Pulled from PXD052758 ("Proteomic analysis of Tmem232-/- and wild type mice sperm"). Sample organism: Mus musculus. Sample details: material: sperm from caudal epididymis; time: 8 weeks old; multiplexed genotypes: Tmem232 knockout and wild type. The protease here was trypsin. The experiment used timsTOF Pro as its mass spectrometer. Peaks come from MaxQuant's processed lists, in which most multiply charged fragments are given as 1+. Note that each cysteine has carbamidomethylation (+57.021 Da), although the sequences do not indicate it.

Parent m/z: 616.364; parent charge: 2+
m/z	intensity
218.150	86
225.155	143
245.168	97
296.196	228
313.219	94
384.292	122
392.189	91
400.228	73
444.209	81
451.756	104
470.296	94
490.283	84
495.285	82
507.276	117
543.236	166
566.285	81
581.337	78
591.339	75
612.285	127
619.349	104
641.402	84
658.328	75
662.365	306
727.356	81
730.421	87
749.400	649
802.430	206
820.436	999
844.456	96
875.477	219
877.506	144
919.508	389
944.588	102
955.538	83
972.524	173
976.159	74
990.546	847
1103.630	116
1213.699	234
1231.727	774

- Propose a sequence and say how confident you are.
  KLAVASATETLK
Estimated confidence: very strong

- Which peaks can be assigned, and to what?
  y8 820.44; y10 990.55; precursor 1231.73; y7 749.40; y9 919.51; y6 662.37; b3-NH3 296.20; y8-H2O 802.43; b10 972.52; b2-NH3 225.16; y11 1103.63; b3 313.22; y4 490.28; b7 641.40; y5 591.34

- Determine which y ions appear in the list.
  y4, y5, y6, y7, y8, y9, y10 and y11.

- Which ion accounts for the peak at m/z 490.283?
  The signal at m/z 490.283 corresponds to y4, namely the last 4 residues (ETLK), charge 1+.